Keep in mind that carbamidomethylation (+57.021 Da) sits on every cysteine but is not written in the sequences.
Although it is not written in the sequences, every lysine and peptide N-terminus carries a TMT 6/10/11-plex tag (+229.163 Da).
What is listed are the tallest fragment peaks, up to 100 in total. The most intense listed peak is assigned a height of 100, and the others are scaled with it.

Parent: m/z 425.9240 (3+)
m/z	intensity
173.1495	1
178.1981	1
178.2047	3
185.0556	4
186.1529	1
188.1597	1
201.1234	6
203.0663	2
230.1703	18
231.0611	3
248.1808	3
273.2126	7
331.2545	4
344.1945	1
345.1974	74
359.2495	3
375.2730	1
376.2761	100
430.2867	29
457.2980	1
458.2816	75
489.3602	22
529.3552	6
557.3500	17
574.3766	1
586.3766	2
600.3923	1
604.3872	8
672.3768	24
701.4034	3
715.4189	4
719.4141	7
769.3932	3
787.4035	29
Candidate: DLVDDLK 99%
Modifications: only the fixed ones
Matched intensity: 91%
Bonds covered: 6 of 6
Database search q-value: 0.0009
Marked peaks:
  376.2761 y1
  489.3602 y2
  604.3872 y3
  719.4141 y4
  345.1974 b1
  458.2816 b2
  557.3500 b3
  672.3768 b4
  787.4035 b5
  359.2495 y1-NH3
  586.3766 y3-H2O
  701.4034 y4-H2O
  769.3932 b5-H2O
  430.2867 a2
  529.3552 a3
  203.0663 internal DD-CO
  231.0611 internal DD
  230.1703 intact tag

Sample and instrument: The sample under study is from Mus musculus. Recorded for this sample: run type: fraction series; material: liver; genotype: Hlcs floxed; time: 24 h fasted; tmt mix: eGFP-injected control and iCre-injected Hlcs liver knockout; fraction: 15. Digestion enzyme: trypsin. Data were collected with HCD fragmentation on Orbitrap Fusion Lumos.